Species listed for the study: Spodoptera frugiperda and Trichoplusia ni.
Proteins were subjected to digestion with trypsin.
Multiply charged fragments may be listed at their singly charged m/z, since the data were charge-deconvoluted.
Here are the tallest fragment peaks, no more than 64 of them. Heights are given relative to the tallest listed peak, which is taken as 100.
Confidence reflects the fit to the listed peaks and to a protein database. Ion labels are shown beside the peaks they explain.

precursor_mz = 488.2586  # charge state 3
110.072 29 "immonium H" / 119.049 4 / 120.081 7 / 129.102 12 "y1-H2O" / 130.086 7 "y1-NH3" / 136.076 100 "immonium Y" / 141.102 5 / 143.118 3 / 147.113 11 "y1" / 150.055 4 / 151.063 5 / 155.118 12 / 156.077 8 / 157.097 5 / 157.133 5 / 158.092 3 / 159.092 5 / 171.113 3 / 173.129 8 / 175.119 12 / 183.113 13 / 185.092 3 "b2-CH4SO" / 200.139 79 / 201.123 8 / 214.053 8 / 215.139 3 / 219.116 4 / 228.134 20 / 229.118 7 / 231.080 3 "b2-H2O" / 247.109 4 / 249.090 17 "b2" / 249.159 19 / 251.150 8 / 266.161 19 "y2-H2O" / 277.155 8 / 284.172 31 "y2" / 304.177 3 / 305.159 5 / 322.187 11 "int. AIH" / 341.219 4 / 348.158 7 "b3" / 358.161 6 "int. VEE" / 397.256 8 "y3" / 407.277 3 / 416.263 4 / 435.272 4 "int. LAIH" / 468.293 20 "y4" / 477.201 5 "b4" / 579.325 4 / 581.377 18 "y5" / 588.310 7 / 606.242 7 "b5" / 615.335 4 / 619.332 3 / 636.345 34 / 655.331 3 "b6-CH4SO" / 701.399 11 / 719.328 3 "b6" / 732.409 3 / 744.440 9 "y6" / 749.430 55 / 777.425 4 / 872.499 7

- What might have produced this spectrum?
  TM[+15.9949]VEELYLAIHK 0.99

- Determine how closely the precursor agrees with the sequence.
  Error +0.1 ppm vs. calculated m/z 488.2585.

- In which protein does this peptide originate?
  Cyclic GMP-AMP synthase-like receptor (LOC118261912, A0A2H1W736, Spodoptera frugiperda), residues 312 to 323.